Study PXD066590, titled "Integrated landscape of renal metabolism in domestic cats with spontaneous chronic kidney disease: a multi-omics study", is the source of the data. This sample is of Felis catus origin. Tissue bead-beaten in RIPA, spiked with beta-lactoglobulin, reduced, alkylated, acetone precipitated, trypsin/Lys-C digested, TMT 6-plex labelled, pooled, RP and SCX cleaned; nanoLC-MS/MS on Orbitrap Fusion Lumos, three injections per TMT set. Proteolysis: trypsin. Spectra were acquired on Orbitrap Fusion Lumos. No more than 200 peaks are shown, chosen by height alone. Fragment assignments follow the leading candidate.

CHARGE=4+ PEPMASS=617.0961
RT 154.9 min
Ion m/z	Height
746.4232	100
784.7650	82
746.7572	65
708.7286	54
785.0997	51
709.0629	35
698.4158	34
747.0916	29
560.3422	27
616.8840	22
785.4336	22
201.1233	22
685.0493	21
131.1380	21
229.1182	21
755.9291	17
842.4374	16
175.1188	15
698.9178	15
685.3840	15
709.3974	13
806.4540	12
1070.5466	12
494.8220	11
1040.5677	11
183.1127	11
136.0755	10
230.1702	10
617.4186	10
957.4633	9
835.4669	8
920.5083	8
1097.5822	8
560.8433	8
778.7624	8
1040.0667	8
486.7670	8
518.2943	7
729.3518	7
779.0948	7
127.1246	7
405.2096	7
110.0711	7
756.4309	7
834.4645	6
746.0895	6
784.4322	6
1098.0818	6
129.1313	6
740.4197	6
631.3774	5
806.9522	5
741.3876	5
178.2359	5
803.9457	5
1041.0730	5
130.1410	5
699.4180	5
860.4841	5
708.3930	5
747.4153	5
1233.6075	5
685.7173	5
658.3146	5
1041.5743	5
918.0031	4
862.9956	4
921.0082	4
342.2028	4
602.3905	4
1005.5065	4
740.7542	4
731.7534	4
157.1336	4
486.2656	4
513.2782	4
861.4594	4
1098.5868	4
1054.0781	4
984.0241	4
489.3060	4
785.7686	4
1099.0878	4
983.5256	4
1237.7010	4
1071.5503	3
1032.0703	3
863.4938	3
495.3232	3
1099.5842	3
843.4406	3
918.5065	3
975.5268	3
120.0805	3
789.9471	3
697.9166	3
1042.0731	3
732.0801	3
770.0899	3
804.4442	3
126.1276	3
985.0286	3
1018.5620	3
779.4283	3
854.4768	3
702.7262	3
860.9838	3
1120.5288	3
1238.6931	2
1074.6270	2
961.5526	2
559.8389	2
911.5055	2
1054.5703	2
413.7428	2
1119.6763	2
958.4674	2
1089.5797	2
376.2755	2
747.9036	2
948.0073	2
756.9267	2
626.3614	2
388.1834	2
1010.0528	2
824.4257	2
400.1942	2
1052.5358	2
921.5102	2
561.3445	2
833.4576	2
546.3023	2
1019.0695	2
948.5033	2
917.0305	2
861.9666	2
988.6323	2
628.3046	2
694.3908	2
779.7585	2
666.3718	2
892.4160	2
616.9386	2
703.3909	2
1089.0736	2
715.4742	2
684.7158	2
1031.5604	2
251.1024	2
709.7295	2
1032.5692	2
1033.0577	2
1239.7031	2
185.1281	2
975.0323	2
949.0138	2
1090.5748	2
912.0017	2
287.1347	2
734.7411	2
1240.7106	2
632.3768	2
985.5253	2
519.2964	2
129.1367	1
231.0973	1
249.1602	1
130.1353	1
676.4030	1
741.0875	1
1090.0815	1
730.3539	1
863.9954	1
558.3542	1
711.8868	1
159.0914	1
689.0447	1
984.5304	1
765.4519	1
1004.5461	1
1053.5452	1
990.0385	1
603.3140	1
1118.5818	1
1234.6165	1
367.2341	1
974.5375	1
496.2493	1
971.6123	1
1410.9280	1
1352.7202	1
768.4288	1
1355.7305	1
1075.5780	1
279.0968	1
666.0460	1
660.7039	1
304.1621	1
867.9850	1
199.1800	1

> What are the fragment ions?
175.1188,y1 +R
304.1621,y2 +E
405.2096,y3 +T
518.2943,y4 +L
631.3774,y5 +I
988.6323,y6 +K(+229.16)
494.8220,y6(2+)
1119.6763,y7 +M
560.3422,y7(2+)
698.4158,y9(2+) +YL
755.9291,y10(2+) +D
806.4540,y11(2+) +T
862.9956,y12(2+) +L
920.5083,y13(2+) +D
666.0460,y14(3+) +R
685.0493,y15(3+) +G
708.7286,y16(3+) +A
746.4232,y17(3+) +L
784.7650,y18(3+) +D
229.1182,b2 +LD
342.2028,b3 +L
626.3614,b6 +AGR
741.3876,b7 +D
854.4768,b8 +L
1070.5466,b10 +TD
1233.6075,b11 +Y
918.0031,b14(2+) +LMK(+229.16)
974.5375,b15(2+) +I
287.1347,y2-NH3
388.1834,y3-NH3
971.6123,y6-NH3
747.4153,y10-NH3(2+)
911.5055,y13-H2O(2+)
990.0385,y14-NH3(2+)
1018.5620,y15-NH3(2+)
1054.0781,y16-NH3(2+)
1052.5358,b10-H2O
201.1233,a2
157.1336,LA-CO internal
185.1281,LA internal
231.0973,TE internal
251.1024,DY-CO internal
279.0968,DY internal
400.1942,AGRD internal
486.2656,RDLT internal
489.3060,MK(+229.16) internal
602.3905,LMK(+229.16) internal
715.4742,LMK(+229.16)I internal
765.4519,YLMK(+229.16) internal
136.0755,imm Y
230.1702,intact tag
126.1276,reporter ion
127.1246,reporter ion
129.1313,reporter ion
129.1367,reporter ion
130.1353,reporter ion
130.1410,reporter ion
131.1380,reporter ion
495.3232,y6(2+) iso1
519.2964,y4 iso1
560.8433,y7(2+) iso1
561.3445,y7(2+) iso2
632.3768,y5 iso1
685.3840,y15(3+) iso1
685.7173,y15(3+) iso2
698.9178,y9(2+) iso1
699.4180,y9(2+) iso2
709.0629,y16(3+) iso1
709.3974,y16(3+) iso2
709.7295,y16(3+) iso3
746.7572,y17(3+) iso1
747.0916,y17(3+) iso2
756.4309,y10(2+) iso1
756.9267,y10(2+) iso2
785.0997,y18(3+) iso1
785.4336,y18(3+) iso2
785.7686,y18(3+) iso3
806.9522,y11(2+) iso1
863.4938,y12(2+) iso1
863.9954,y12(2+) iso2
912.0017,y13-H2O(2+) iso1
918.5065,b14(2+) iso1
921.0082,y13(2+) iso1
921.5102,y13(2+) iso2
975.0323,b15(2+) iso1
975.5268,b15(2+) iso2
1019.0695,y15-NH3(2+) iso1
1053.5452,b10-H2O iso1
1071.5503,b10 iso1
1234.6165,b11 iso1

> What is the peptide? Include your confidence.
LDLAGRDLTDYLMK(+229.16)ILTER
Confidence: almost certain